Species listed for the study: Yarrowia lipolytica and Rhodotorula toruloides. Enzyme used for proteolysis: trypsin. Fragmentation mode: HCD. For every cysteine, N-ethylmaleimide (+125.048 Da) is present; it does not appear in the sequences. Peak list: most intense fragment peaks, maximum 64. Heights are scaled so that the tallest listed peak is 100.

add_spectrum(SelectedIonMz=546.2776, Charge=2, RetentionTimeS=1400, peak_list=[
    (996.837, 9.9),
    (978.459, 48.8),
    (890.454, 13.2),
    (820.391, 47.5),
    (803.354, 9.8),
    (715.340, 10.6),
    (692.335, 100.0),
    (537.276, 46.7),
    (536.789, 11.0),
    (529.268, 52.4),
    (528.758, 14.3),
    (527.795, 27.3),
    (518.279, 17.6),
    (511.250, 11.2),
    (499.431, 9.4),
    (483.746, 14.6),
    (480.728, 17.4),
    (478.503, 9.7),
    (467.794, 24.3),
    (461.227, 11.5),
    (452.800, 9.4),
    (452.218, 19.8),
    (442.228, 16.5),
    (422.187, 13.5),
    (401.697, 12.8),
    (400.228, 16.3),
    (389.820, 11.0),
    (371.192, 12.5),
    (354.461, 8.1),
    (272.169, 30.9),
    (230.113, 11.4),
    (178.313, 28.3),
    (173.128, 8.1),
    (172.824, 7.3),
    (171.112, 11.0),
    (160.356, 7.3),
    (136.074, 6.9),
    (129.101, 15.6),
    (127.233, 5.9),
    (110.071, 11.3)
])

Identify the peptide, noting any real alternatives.
LGTQYQ[+0.9840]QPR
Conf.: 95%

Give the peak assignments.
136.074 → Imm-Y
171.112 → b2
230.113 → internal TQ
272.169 → y2
400.228 → y3
452.218 → y7-H2O^2+
461.227 → y7^2+
480.728 → y8-H2O^2+
529.268 → y4
537.276 → precursor-H2O^2+
692.335 → b6
803.354 → b7-NH3
820.391 → b7
978.459 → y8

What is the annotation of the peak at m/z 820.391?
The ion b7 gives the peak at m/z 820.391; it corresponds to the first 7 residues (LGTQYQQ), charge 1+.

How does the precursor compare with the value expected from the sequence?
Theory gives m/z 546.2776; the error is then -0.1 ppm.

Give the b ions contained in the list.
b2, b6 and b7.

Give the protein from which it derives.
Coatomer subunit alpha (RHTO0S_13e04566g, A0A061BGH0, Rhodotorula toruloides), residues 366 to 374 (shared; other genes: 2).